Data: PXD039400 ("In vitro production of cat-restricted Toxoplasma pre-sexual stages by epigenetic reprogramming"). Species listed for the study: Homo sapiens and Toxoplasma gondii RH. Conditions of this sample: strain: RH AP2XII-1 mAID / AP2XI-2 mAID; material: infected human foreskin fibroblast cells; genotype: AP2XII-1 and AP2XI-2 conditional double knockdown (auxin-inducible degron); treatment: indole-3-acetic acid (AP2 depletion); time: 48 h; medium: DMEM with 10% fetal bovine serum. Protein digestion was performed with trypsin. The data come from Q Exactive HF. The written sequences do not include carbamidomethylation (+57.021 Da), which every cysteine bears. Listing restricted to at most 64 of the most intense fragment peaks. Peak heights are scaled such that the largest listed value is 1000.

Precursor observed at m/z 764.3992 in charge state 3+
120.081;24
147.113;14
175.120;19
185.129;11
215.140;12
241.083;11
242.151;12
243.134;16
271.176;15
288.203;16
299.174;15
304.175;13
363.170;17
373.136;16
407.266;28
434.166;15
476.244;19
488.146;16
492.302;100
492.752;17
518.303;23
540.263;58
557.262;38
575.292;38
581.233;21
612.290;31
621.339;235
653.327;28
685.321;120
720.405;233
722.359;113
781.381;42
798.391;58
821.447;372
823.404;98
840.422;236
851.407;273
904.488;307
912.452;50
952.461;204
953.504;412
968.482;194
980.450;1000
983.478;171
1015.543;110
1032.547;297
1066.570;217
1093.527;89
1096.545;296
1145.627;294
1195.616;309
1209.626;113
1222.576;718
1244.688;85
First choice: LANEEQINAVLQM(ox)TVEGFLR
How sure: 99%
Not ruled out: n/a
Error: +5.7 ppm
Share of listed intensity explained: 47%
Order not shown by the fragments: L1-A2, G17-F18
Peak assignments: 120.081 imm F; 175.120 y(1)+; 185.129 b(2)+; 271.176 a(3)+; 288.203 y(2)+; 299.174 b(3)+; 373.136 internal NEE; 492.302 y(4)+; 540.263 y(9)-NH3++; 557.262 b(5)+; 621.339 y(5)+; 685.321 b(6)+; 720.405 y(6)+; 781.381 b(7)-NH3+; 798.391 b(7)+; 821.447 y(7)+; 904.488 y(8)-CH4SO+; 912.452 b(8)+; 968.482 y(8)+; 983.478 b(9)+; 1032.547 y(9)-CH4SO+; 1096.545 y(9)+; 1145.627 y(10)-CH4SO+; 1195.616 b(11)+; 1209.626 y(10)+